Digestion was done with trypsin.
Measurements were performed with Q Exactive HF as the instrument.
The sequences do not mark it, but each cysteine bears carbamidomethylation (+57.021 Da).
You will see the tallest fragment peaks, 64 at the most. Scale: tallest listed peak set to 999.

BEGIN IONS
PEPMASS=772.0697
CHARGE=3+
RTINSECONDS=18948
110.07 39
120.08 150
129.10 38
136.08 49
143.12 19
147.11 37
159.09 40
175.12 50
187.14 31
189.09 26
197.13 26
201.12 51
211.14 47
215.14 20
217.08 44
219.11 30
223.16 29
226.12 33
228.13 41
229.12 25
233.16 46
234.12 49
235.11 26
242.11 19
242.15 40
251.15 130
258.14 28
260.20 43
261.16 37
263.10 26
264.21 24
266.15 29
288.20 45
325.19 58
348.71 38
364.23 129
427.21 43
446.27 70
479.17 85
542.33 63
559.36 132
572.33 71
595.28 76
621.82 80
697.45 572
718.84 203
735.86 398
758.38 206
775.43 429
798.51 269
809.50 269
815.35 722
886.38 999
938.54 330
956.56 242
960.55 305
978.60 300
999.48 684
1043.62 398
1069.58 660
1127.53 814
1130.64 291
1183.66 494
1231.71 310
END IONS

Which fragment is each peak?
147.11 is y1 +K, 260.20 is y2 +L, 187.14 is y3^2+ +L, 697.45 is y6 +PQV, 798.51 is y7 +T, 956.56 is y9 +GT, 1043.62 is y10 +S, 1130.64 is y11 +S, 217.08 is b2 +TD, 479.17 is b4 +FD, 129.10 is y1-18, 189.09 is a2, 120.08 is imm F

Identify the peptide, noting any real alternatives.
TDFDIAFLNFSSGTTPQVLLK, 99%

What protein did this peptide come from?
Dynein heavy chain, cytoplasmic (TGVEG_294550, A0A125YWN6, Toxoplasma gondii), residues 2728 to 2748 (not unique: other genes encoding it, 1).

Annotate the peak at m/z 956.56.
The identity of the m/z 956.56 peak is y9: the last 9 residues (GTTPQVLLK), charge 1+.

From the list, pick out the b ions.
b2 and b4.

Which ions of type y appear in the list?
y1, y2, y3, y6, y7, y9, y10 and y11.